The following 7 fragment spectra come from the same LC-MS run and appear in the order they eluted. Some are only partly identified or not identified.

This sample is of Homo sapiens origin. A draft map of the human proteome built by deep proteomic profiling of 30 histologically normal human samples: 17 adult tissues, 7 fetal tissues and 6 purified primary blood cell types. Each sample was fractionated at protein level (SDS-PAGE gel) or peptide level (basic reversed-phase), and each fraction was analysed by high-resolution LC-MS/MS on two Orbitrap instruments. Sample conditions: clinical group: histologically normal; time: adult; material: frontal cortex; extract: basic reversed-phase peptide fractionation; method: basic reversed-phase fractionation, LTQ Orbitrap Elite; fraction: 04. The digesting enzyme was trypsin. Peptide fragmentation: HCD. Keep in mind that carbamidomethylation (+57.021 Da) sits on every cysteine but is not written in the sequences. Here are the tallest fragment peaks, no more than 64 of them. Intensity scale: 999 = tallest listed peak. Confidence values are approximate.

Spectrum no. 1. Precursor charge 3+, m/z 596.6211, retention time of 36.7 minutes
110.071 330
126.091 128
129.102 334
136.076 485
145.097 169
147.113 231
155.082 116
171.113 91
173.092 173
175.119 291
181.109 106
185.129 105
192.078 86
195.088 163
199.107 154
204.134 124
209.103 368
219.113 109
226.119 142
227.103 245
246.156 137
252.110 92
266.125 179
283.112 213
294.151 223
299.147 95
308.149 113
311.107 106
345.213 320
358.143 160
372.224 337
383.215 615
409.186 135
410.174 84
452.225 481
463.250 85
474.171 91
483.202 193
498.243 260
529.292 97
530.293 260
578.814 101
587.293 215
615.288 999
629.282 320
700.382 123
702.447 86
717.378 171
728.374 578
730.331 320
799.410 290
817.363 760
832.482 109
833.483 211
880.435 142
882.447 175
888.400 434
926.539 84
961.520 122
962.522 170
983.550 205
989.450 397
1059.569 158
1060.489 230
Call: [+42.0106]-HGSKYLATASTMDHAR
P(correct): 0.90
Close rivals: HGSK[+42.0106]YLATASTMDHAR (0.10)
Modifications: acetylation on the N-terminus
Bond coverage: 12 of 15
Taxon: Homo sapiens
Order not fixed by the main ion series: H1-K4
Peak identities (best match): 175.12 (y1), 246.16 (y2), 383.22 (y3), 498.24 (y4), 629.28 (y5), 730.33 (y6), 817.36 (y7), 409.19 (y7²⁺), 888.40 (y8), 989.45 (y9), 1060.49 (y10), 587.29 (y11²⁺), 452.23 (b4), 615.29 (b5), 308.15 (b5²⁺), 728.37 (b6), 799.41 (b7), 299.15 (b5-H2O²⁺), 882.45 (b8-H2O), 209.10 (a2), 700.38 (a6), 145.10 (int AT-CO), 155.08 (int AT-H2O), 173.09 (int AT), 185.13 (int LA), 110.07 (imm. H), 136.08 (imm. Y)

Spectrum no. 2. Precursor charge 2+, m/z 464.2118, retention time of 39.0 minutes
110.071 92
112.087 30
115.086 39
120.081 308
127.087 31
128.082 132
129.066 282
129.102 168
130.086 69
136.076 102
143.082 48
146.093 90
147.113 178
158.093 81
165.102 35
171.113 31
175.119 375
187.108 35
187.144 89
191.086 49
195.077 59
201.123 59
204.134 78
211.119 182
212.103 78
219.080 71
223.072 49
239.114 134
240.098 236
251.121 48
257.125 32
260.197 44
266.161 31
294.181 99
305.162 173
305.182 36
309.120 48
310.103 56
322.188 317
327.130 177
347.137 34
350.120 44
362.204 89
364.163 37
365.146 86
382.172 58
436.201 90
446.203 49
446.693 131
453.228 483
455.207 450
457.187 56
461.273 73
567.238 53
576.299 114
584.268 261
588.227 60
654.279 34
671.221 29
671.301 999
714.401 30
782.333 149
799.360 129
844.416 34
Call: QQSMMFR
P(correct): 0.99
Modifications: none
Bond coverage: 6 of 6
Taxon: Homo sapiens
Order not fixed by the main ion series: none
Peak identities: 175.12 (y1), 322.19 (y2), 453.23 (y3), 584.27 (y4), 671.30 (y5), 799.36 (y6), 257.13 (b2), 158.09 (y1-NH3), 305.16 (y2-NH3), 436.20 (y3-NH3), 567.24 (y4-NH3), 654.28 (y5-NH3), 782.33 (y6-NH3), 239.11 (b2-H2O), 240.10 (b2-NH3), 327.13 (b3-NH3), 457.19 (b4-H2O), 588.23 (b5-H2O), 455.21 (parent-H2O²⁺), 191.09 (int SM-CO), 219.08 (int SM), 347.14 (int QSM), 350.12 (int SMM), 112.09 (imm. R-NH3), 120.08 (imm. F)

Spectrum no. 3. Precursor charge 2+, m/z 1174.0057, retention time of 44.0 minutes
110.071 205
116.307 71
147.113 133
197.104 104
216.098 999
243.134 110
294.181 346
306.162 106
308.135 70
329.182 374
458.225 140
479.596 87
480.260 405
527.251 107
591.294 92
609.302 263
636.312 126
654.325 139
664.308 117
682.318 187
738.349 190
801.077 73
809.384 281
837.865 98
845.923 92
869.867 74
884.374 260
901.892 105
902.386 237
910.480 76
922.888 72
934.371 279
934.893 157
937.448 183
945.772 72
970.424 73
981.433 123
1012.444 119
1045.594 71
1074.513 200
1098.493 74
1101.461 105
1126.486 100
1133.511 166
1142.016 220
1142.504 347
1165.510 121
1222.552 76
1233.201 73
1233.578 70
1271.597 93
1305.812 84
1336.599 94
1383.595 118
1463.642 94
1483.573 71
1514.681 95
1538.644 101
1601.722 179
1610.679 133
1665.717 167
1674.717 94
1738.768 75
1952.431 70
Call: SQLESHSDQNM[+15.9949]HQAEEWFK
P(correct): 0.99
Modifications: oxidation on M11
Bond coverage: 16 of 18
Taxon: Homo sapiens
Order not fixed by the main ion series: S1-Q2, S7-D8
Peak identities: 147.11 (y1), 294.18 (y2), 480.26 (y3), 609.30 (y4), 738.35 (y5), 809.38 (y6), 937.45 (y7), 1074.51 (y8), 1463.64 (y11), 1665.72 (y13), 901.89 (y14²⁺), 216.10 (b2), 329.18 (b3), 458.23 (b4), 682.32 (b6), 884.37 (b8), 1012.44 (b9), 1126.49 (b10), 1538.64 (b13), 869.87 (b15²⁺), 934.37 (b16²⁺), 591.29 (y4-H2O), 1738.77 (y14-CH4SO), 527.25 (b5-H2O), 664.31 (b6-H2O), 1674.72 (b15-CH4SO), 654.33 (a6), 1142.02 (parent-CH4SO²⁺), 1165.51 (parent-NH3²⁺), 243.13 (int LE), 110.07 (imm. H)

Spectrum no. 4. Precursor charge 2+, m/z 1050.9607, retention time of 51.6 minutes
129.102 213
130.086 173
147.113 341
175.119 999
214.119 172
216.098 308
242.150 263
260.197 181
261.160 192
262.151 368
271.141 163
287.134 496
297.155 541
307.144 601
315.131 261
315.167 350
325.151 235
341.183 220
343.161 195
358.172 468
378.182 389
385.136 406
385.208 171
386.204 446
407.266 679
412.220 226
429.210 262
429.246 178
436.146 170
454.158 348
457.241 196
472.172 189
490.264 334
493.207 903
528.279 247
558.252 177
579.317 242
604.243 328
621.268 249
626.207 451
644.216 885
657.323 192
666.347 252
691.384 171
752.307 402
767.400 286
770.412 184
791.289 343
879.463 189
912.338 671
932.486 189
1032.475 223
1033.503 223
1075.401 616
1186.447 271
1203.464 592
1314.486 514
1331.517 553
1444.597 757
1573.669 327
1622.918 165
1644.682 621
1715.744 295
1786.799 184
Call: VSQAAAELQQYCMQN[+0.9840]ACK
P(correct): 0.99
Modifications: deamidation on N15
Bond coverage: 15 of 17
Taxon: Homo sapiens
Order not fixed by the main ion series: V1-Q3
Peak identities: 147.11 (y1), 307.14 (y2), 378.18 (y3), 493.21 (y4), 621.27 (y5), 752.31 (y6), 912.34 (y7), 1075.40 (y8), 1203.46 (y9), 1331.52 (y10), 1444.60 (y11), 1644.68 (y13), 315.17 (b3), 386.20 (b4), 457.24 (b5), 528.28 (b6), 657.32 (b7), 770.41 (b8), 129.10 (y1-H2O), 130.09 (y1-NH3), 604.24 (y5-NH3), 1314.49 (y10-NH3), 297.16 (b3-H2O), 429.25 (a5), 214.12 (int AAA), 216.10 (int SQ), 242.15 (int LQ), 271.14 (int QAA), 287.13 (int SQA), 315.13 (int QN[+0.9840]A), 343.16 (int AAAE), 358.17 (int SQAA), 385.21 (int AAEL)

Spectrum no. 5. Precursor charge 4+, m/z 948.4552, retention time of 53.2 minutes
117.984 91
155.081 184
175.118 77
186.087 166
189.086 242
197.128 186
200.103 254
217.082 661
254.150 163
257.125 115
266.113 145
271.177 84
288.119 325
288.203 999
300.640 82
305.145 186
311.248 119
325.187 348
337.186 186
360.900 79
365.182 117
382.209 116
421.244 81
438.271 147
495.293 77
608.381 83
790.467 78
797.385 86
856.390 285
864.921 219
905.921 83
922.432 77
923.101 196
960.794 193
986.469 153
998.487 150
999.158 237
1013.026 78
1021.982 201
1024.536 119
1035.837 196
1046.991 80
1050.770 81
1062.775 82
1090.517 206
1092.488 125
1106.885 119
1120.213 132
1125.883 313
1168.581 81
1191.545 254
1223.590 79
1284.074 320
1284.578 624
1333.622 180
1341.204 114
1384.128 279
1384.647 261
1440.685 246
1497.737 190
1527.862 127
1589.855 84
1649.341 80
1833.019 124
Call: SEAQGPVQILTVGQSDHAQDAGETAAGGGERPSGQDLR at M+1
P(correct): 0.90
Modifications: none
Bond coverage: 15 of 37
Taxon: Homo sapiens
Order not fixed by the main ion series: S1-E2, Q4-Q8, G13-Q14, S15-D16, A21-D36
Peak identities: 175.12 (y1), 288.20 (y2), 864.92 (y18²⁺), 922.43 (y19²⁺), 986.47 (y20²⁺), 1021.98 (y21²⁺), 1090.52 (y22²⁺), 1191.55 (y24²⁺), 1284.07 (y26²⁺), 856.39 (y26³⁺), 1333.62 (y27²⁺), 1384.13 (y28²⁺), 923.10 (y28³⁺), 1440.69 (y29²⁺), 960.79 (y29³⁺), 998.49 (y30³⁺), 217.08 (b2), 288.12 (b3), 797.39 (b8), 271.18 (y2-NH3), 189.09 (a2), 155.08 (int GP), 186.09 (int QG), 197.13 (int PV), 200.10 (int AQ), 254.15 (int GPV), 257.13 (int AQG), 325.19 (int PVQ), 382.21 (int QGPV), 438.27 (int PVQI), 1284.58 (y26²⁺ 13C)

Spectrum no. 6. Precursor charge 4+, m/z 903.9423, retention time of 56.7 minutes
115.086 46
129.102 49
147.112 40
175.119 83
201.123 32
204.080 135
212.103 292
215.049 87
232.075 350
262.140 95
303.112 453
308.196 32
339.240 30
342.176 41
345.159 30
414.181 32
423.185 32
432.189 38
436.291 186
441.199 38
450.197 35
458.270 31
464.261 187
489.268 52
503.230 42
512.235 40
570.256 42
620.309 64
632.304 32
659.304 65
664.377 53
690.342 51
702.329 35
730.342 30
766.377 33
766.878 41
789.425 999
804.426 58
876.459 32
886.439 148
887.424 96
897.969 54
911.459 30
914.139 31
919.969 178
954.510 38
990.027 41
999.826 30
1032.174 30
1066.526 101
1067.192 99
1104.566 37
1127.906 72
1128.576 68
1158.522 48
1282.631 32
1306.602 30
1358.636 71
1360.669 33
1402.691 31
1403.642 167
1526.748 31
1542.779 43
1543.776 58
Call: ACALSIEESCRPGDKVPPIKPNAGEESVMNLDK at M+1
P(correct): 0.90
Modifications: only the fixed ones
Bond coverage: 11 of 32
Taxon: Homo sapiens
Order not fixed by the main ion series: A1-C2, L4-S5, I6-V16, P17-I19, N22-V28, N30-L31
Peak identities: 147.11 (y1), 262.14 (y2), 489.27 (y4), 620.31 (y5), 1306.60 (y12), 1403.64 (y13), 702.33 (y13²⁺), 766.38 (y14²⁺), 919.97 (y17²⁺), 232.08 (b2), 303.11 (b3), 503.23 (b5), 887.42 (b16²⁺), 129.10 (y1-H2O), 911.46 (y17-NH3²⁺), 1360.67 (y25-H2O²⁺), 204.08 (a2), 308.20 (int PPI), 339.24 (int PIK), 345.16 (int CAL), 432.19 (int CALS), 436.29 (int PPIK), 766.88 (y14²⁺ 13C)

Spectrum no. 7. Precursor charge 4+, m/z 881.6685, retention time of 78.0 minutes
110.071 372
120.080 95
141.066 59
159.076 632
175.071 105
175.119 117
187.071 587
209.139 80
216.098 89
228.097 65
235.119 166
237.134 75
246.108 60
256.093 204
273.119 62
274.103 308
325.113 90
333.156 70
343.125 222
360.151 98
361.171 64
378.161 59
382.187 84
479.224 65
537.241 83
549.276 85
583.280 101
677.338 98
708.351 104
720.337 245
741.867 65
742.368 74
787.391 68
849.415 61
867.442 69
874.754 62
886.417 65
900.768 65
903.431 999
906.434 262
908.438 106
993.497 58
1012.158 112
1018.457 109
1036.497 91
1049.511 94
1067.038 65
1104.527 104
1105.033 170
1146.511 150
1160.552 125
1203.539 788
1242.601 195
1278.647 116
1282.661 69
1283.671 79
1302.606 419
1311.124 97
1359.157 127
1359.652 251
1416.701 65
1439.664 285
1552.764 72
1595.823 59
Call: DASSQGFLPHFQHFATQAIHVGQDPEQWTSR at M+1
P(correct): 0.50
Close rivals: DASSQGFLPHFQHFATQ[+0.9840]AIHVGQDPEQWTSR (0.35)
Taxon: Homo sapiens
Peak identities (best match): 175.12 (y1), 549.28 (y4), 677.34 (y5), 1018.46 (y8), 1146.51 (y9), 1203.54 (y10), 1302.61 (y11), 1439.66 (y12), 720.34 (y12²⁺), 1552.76 (y13), 1104.53 (y19²⁺), 1012.16 (y26³⁺), 187.07 (b2), 274.10 (b3), 903.43 (b9), 886.42 (b16²⁺), 1160.55 (b21²⁺), 1359.16 (b25²⁺), 906.43 (b25³⁺), 256.09 (b3-H2O), 343.13 (b4-H2O), 159.08 (a2), 246.11 (a3), 175.07 (int SS), 209.14 (int HV-CO), 216.10 (int SQ), 235.12 (int PH), 237.13 (int HV), 273.12 (int SQG), 333.16 (int QGF), 360.15 (int SSQG), 382.19 (int PHF), 110.07 (imm. H), 120.08 (imm. F), 1105.03 (y19²⁺ 13C), 1359.65 (b25²⁺ 13C)